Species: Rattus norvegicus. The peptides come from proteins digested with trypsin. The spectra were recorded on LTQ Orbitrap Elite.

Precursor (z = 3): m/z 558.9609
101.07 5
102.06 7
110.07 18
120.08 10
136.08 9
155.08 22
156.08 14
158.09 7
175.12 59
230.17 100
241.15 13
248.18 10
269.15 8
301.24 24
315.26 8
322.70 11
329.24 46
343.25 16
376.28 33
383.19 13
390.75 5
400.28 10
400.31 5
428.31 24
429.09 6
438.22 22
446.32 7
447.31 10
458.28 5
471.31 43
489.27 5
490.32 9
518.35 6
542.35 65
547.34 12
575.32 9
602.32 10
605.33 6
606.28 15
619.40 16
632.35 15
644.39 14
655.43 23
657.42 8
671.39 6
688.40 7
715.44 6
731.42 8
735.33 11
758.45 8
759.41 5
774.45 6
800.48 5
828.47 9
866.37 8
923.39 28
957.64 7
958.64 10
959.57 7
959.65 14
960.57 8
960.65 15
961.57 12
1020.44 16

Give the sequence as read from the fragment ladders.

The neutral mass is 1673.861 Da for the 3+ precursor at m/z 558.9609.

y series, reading in from the C-terminus, initial value water plus a proton (19.018):
y1 175.12: +156.10 = R
y 606.28: +431.16 = residues not identified by this step
y 735.33: +129.05 = E
y 866.37: +131.04 = M
y 923.39: +57.02 = G
y 1020.44: +97.05 = P
From the last y ion to the whole peptide (MH+): 654.43 = residues not identified by this step

From the N-terminus, the b series, with one proton (1.007) as its origin:
b1 329.24: +328.23 = V with the terminal +229.16
b2 400.28: +71.04 = A
b3 471.31: +71.03 = A
b4 542.35: +71.04 = A
b5 655.43: +113.08 = L/I

From these steps alone: [+229.1629]-VAAALPGME[431.16]R. L = Leu or Ile.

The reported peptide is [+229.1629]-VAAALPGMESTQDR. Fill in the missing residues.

- STQD: calculated 431.165, observed 431.16
The peptide's calculated mass is 1673.861 Da.

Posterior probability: 0.99
Labelled peaks: 175.12 (y1), 606.28 (y5), 735.33 (y6), 866.37 (y7), 923.39 (y8), 1020.44 (y9), 329.24 (b1), 400.28 (b2), 471.31 (b3), 542.35 (b4), 655.43 (b5), 158.09 (y1-NH3), 301.24 (a1), 101.07 (immonium Q), 102.06 (immonium E), 230.17 (cleaved tag)